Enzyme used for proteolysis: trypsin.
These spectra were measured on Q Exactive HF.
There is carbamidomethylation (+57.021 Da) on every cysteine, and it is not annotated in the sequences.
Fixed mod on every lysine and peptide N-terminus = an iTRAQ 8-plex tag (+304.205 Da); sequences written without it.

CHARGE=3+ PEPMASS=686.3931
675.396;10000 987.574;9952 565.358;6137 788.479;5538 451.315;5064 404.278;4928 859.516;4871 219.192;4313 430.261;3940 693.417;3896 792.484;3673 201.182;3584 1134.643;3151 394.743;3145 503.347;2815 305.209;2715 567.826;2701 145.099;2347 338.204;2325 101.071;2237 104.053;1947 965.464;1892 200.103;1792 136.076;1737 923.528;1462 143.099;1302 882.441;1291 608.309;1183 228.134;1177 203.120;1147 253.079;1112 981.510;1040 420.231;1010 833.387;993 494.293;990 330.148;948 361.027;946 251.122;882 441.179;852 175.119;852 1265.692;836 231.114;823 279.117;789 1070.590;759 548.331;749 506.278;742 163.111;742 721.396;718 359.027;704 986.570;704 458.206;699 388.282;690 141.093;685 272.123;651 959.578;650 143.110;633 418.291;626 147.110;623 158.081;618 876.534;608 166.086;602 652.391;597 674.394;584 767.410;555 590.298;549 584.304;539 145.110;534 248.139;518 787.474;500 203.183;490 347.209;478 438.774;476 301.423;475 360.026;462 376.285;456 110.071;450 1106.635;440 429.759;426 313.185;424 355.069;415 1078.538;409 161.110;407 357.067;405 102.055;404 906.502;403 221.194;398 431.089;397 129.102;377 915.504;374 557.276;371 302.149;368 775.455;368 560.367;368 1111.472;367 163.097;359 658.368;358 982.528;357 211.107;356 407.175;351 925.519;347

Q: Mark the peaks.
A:
- 101.07: immonium Q
- 104.05: immonium M
- 200.10: int. AQ
- 203.12: int. MV-CO
- 228.13: int. VQ
- 231.11: int. MV
- 251.12: int. FM-CO
- 272.12: int. VGD
- 279.12: int. FM
- 305.21: intact tag
- 313.19: int. LAQ
- 347.21: y(3)²⁺
- 376.29: a(1)
- 404.28: b(1)
- 407.18: int. QFM
- 451.32: y(1)
- 503.35: b(2)
- 548.33: y(2)-NH3
- 560.37: b(3)
- 565.36: y(2)
- 675.40: b(4)
- 693.42: y(3)
- 775.46: y(4)-NH3
- 788.48: b(5)
- 792.48: y(4)
- 859.52: b(6)
- 906.50: y(5)-NH3
- 923.53: y(5)
- 959.58: a(7)
- 987.57: b(7)
- 1070.59: y(6)
- 1134.64: b(8)
- 1265.69: b(9)

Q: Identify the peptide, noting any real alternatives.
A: VVGDLAQFMVQNK
P(correct): 99%

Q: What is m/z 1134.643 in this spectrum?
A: That's b(8) at m/z 1134.643, in other words the first 8 residues (VVGDLAQF), charge 1+.